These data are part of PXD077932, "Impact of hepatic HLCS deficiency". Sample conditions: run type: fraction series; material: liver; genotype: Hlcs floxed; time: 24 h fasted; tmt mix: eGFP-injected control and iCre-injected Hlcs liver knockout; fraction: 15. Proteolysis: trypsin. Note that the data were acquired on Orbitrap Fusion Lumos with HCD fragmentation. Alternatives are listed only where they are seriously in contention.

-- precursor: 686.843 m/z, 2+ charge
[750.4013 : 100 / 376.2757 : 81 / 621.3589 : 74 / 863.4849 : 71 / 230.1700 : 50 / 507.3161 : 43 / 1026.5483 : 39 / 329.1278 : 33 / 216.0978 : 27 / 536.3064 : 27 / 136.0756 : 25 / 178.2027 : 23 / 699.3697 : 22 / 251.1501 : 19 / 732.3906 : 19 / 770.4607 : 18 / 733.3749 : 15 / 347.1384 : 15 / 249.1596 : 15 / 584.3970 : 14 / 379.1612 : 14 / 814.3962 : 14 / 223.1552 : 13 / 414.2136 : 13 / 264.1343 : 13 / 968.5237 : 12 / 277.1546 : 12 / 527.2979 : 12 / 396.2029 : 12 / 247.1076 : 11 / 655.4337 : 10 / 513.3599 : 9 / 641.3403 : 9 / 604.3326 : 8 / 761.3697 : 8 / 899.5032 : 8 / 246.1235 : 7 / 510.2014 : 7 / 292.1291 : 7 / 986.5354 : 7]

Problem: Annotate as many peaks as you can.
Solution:
- 376.28: y1 +K(+229.16)
- 507.32: y2 +M
- 621.36: y3 +N
- 750.40: y4 +E
- 863.48: y5 +L
- 1026.55: y6 +Y
- 347.14: b3 +MSQ
- 510.20: b4 +Y
- 604.33: y3-NH3
- 732.39: y4-H2O
- 733.37: y4-NH3
- 329.13: b3-H2O
- 216.10: int(SQ)
- 249.16: int(YL-CO)
- 264.13: int(QY-CO)
- 277.15: int(YL)
- 292.13: int(QY)
- 379.16: int(SQY)
- 136.08: immonium Y
- 230.17: tag ion

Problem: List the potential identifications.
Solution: MSQYLENMK(+229.16)
Assignment confidence: 0.99

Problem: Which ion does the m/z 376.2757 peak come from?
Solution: Assignment for m/z 376.2757: y1, i.e. the last residue (K), charge 1+.

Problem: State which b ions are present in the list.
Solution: b3 and b4.

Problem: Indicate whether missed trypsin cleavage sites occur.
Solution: Missed cleavages: none.